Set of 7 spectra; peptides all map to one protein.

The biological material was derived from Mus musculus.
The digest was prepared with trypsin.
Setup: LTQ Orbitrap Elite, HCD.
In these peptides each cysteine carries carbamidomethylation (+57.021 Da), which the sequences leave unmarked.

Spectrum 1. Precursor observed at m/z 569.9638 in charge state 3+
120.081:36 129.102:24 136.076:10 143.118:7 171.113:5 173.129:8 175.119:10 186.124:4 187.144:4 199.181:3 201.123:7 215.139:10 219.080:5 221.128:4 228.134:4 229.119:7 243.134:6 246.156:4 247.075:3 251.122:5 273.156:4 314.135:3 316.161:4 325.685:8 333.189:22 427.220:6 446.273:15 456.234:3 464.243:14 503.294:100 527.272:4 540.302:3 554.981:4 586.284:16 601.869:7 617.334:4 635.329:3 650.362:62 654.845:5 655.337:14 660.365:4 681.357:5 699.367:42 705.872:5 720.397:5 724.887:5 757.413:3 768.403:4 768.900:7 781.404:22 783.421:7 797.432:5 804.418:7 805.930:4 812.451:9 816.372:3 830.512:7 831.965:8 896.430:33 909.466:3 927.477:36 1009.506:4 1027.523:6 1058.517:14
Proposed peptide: SGKPSELLDMFGISAR
ID confidence: high, 99%
Interpreted peaks: y5 (503.294) | y6 (650.362) | b7 (699.367) | imm(F) (120.081) | b9 (927.477) | y8 (896.430) | y3 (333.189) | y7 (781.404) | b6 (586.284) | y4 (446.273) | b9(2+) (464.243) | b10 (1058.517) | y1 (175.119) | internal EL-CO (215.139) | b8 (812.451) | internal IS-CO (173.129) | y6(2+) (325.685) | internal IS (201.123) | internal GI-CO (143.118) | internal LD (229.119) | internal EL (243.134) | internal PSEL (427.220) | b7-H2O (681.357) | internal DM-CO (219.080) | internal GI (171.113) | internal GK (186.124) | y9 (1009.506) | y2 (246.156) | b3 (273.156) | y3-NH3 (316.161) | internal PSE (314.135) | internal PSELL (540.302) | b9-H2O (909.466) | internal DM (247.075)

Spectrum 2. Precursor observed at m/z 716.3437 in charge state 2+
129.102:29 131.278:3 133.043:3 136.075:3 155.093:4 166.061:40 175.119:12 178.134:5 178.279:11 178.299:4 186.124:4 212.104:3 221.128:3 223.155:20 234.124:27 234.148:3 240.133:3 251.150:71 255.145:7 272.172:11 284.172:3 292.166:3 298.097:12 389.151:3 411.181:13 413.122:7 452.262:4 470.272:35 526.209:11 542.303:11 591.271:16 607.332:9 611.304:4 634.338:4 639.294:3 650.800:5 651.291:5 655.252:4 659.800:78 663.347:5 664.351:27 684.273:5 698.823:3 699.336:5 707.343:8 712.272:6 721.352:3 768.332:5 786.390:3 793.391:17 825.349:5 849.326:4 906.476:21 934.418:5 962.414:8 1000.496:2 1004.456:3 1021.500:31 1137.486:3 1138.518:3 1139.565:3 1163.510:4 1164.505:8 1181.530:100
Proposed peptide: IHCDLEGHPTPR
ID confidence: high, 99%
Interpreted peaks: y10 (1181.530) | y11(2+) (659.800) | b2 (251.150) | y4 (470.272) | y9 (1021.500) | y6 (664.351) | y8 (906.476) | a2 (223.155) | y7 (793.391) | y10(2+) (591.271) | b3 (411.181) | internal HC (298.097) | y1 (175.119) | y2 (272.172) | b4 (526.209) | y5 (607.332) | b8 (962.414) | precursor-H2O(2+) (707.343) | y10-NH3 (1164.505) | y2-NH3 (255.145) | internal HCD (413.122) | a8 (934.418) | b6 (768.332) | y11-H2O(2+) (650.800) | y11-NH3(2+) (651.291) | b7 (825.349) | y4-H2O (452.262) | y10-H2O (1163.510) | imm(C(cam)) (133.043) | b5 (639.294) | internal CDL (389.151)

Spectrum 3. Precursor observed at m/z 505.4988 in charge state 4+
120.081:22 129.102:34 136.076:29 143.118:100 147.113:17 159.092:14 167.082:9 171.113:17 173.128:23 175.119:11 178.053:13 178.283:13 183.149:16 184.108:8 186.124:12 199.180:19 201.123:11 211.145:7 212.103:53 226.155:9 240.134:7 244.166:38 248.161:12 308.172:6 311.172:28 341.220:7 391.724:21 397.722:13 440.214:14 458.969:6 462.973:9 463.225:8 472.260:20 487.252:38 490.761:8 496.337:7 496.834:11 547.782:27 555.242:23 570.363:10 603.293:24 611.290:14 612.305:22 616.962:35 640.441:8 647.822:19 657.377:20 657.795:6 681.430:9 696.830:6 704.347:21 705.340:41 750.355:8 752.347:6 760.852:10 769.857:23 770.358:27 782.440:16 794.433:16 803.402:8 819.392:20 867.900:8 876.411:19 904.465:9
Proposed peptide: GIPNVEDAENWHGKPMPK
ID confidence: high, 99%
Interpreted peaks: a2 (143.118) | internal PN (212.103) | y12(2+) (705.340) | y2 (244.166) | y16(3+) (616.962) | y1-H2O (129.102) | internal PNV (311.172) | y9(2+) (547.782) | y13(2+) 13C (770.358) | y10-H2O(2+) (603.293) | y13(2+) (769.857) | internal PNVED (555.242) | y10(2+) (612.305) | y14(2+) (819.392) | y6 (657.377) | y4 (472.260) | y11(2+) (647.822) | y15(2+) (876.411) | b2 (171.113) | y1 (147.113) | internal IP-CO (183.149) | y7 (794.433) | imm(W) (159.092) | internal PNVE (440.214) | y7(2+) (397.722) | internal GK (186.124) | y13-H2O(2+) (760.852) | y16(4+) (462.973) | y2-H2O (226.155) | y16(4+) 13C (463.225) | internal PN-CO (184.108) | y15-NH3(2+) (867.900) | y8(2+) (490.761) | internal IP (211.145)

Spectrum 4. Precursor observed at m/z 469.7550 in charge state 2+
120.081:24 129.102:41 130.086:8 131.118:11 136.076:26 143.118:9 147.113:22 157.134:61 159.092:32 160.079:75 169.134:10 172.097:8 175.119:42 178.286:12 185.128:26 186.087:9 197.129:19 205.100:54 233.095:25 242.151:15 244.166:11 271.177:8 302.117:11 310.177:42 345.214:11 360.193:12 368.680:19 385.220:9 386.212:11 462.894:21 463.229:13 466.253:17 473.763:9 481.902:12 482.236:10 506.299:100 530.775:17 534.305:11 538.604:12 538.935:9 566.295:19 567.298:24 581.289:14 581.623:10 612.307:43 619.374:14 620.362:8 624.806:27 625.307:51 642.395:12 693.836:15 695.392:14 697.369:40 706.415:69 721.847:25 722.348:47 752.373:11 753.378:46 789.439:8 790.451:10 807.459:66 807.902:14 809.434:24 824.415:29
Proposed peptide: MTSLPVYK
ID confidence: high, 99%
Interpreted peaks: y4 (506.299) | y6 (706.415) | y7 (807.459) | a2 (205.100) | y2 (310.177) | y1-H2O (129.102) | imm(Y) (136.076) | b2 (233.095) | y1 (147.113) | y5 (619.374) | internal PVY (360.193) | b3-H2O (302.117) | y1-NH3 (130.086)

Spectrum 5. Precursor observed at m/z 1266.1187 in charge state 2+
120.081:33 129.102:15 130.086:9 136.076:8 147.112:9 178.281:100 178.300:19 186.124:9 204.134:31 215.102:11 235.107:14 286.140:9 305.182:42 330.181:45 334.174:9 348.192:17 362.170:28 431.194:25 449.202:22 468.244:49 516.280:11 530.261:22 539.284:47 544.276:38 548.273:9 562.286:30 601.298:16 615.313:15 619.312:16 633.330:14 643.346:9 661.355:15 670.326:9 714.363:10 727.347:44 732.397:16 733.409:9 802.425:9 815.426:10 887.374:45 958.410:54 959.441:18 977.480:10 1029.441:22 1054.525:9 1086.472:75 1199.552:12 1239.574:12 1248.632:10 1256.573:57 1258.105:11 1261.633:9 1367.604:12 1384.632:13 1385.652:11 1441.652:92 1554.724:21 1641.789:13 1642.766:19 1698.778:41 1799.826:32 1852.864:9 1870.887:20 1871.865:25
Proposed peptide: LSFVDVATGSLGQGLGAACGMAYTGK
ID confidence: high, 99%
Interpreted peaks: y15 (1441.652) | y11 (1086.472) | y13 (1256.573) | y9 (958.410) | y4 (468.244) | y5 (539.284) | b3-H2O (330.181) | y8 (887.374) | y7 (727.347) | y3 (305.182) | y18 (1698.778) | b5-H2O (544.276) | imm(F) (120.081) | y19 (1799.826) | y2 (204.134) | b5 (562.286) | internal FVD (362.170) | internal SFVD (449.202) | y10 (1029.441) | y16 (1554.724) | y20 (1870.887) | b3 (348.192) | b7 (732.397) | b6 (661.355) | y1-H2O (129.102) | internal SF (235.107) | y14 (1384.632) | y17 (1641.789) | y12 (1199.552) | y14-NH3 (1367.604) | internal VD (215.102) | b10 (977.480) | b8-H2O (815.426) | internal DVA (286.140) | y1-NH3 (130.086) | b6-H2O (643.346) | y1 (147.112) | y6 (670.326) | y2-H2O (186.124) | internal SFV (334.174) | y20-H2O (1852.864) | imm(Y) (136.076)

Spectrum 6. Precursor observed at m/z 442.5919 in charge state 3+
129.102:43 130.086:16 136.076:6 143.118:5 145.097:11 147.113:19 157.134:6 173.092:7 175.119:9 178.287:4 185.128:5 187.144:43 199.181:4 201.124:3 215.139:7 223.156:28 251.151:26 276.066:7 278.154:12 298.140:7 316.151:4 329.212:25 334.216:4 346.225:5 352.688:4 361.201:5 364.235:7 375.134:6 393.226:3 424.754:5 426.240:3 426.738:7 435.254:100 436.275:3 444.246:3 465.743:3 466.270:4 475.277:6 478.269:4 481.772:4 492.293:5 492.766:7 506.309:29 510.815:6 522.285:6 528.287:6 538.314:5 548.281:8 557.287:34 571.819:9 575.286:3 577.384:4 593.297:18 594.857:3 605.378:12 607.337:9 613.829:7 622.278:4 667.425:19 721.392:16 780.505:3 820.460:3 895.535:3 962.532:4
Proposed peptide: HIIAAVKDTVMK
ID confidence: high, 99%
Interpreted peaks: y1-H2O (129.102) | b5 (506.309) | a2 (223.156) | b2 (251.151) | y1 (147.113) | y5 (593.297) | y6 (721.392) | y1-NH3 (130.086) | b6 (605.378) | y2 (278.154) | b3 (364.235) | internal DTV-H2O (298.140) | b9(2+) (475.277) | b8(2+) (424.754) | b3-H2O (346.225) | y10(2+) (538.314) | y6(2+) (361.201) | y9(2+) (481.772) | y6-NH3(2+) (352.688) | internal DTV (316.151) | y4 (478.269) | y9 (962.532) | b9-H2O(2+) (466.270) | a6 (577.384) | internal VKDT (444.246) | y7 (820.460) | y5-H2O (575.286) | y11(2+) (594.857)

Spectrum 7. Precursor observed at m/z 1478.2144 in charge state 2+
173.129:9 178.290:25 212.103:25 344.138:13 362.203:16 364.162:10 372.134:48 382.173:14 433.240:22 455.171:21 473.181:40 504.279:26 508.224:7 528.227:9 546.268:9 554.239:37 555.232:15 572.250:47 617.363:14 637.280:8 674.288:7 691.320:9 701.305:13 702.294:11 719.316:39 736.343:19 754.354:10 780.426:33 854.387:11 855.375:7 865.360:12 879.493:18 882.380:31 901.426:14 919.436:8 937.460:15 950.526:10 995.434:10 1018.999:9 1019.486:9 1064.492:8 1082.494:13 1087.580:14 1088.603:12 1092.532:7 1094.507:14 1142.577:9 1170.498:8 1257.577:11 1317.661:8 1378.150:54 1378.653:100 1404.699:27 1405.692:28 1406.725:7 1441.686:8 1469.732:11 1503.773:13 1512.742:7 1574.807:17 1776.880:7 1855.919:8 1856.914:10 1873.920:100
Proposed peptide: SIPNCTVFYPSDAVSTEHAVYLAANTK
ID confidence: high, 99%
Interpreted peaks: y25(2+) 13C (1378.653) | y18 (1873.920) | y25(2+) (1378.150) | internal PNC (372.134) | b5 (572.250) | internal PNCT (473.181) | internal PNCTVF (719.316) | b5-H2O (554.239) | y7 (780.426) | y13 13C (1405.692) | y13 (1404.699) | y5 (504.279) | internal PN (212.103) | y4 (433.240) | y8 (879.493) | y15 (1574.807) | y3 (362.203) | b5-NH3 (555.232) | y18(2+) (937.460) | y10 (1087.580) | y6 (617.363) | b8-H2O (901.426) | b9 (1082.494) | y14 (1503.773) | b7-H2O (754.354) | y18-NH3 (1856.914) | y9 (950.526) | y19(2+) (1018.999) | a2 (173.129) | b9-H2O (1064.492) | y12 (1317.661) | y18-H2O (1855.919) | b8 (919.436) | y17 (1776.880) | internal CTVF (508.224) | y20(2+) (1092.532)

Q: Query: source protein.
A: Transketolase-like protein 2 (Tktl2, Q9D4D4).

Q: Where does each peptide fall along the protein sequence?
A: IHCDLEGHPTPR (105-116), LSFVDVATGSLGQGLGAACGMAYTGK (117-142), GIPNVEDAENWHGKPMPK (252-269), MTSLPVYK (308-315), SIPNCTVFYPSDAVSTEHAVYLAANTK (444-470), SGKPSELLDMFGISAR (600-615), HIIAAVKDTVMK (616-627).

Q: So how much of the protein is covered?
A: 119/627 residues (19%).